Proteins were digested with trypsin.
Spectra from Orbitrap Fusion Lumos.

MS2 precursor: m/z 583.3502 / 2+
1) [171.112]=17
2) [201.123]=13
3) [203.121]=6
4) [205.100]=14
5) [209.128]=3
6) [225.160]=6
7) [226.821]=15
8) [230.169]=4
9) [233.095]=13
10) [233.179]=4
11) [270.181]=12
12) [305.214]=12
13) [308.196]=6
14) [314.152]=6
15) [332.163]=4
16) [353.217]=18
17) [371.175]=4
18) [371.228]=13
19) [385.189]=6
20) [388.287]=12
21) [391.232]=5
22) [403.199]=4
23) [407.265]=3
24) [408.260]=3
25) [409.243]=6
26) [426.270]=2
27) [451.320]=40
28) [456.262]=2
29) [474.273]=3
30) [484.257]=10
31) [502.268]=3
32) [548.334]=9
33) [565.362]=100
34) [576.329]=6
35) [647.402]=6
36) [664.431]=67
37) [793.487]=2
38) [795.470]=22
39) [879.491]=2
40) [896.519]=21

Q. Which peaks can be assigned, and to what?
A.
565.362 y2
664.431 y3
451.320 y1
795.470 y4
896.519 y5
353.217 b4-H2O
171.112 b2
205.100 int. TM-CO
233.095 int. TM
201.123 int. VT
371.228 b4
270.181 b3
305.214 cleaved tag
484.257 b5-H2O
548.334 y2-NH3
314.152 int. VTM-H2O
647.402 y3-NH3
332.163 int. VTM
474.273 a5
502.268 b5
879.491 y5-NH3

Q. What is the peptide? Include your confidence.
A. GLVTMVNK(+304.21)
Confidence in the match: confident, 99%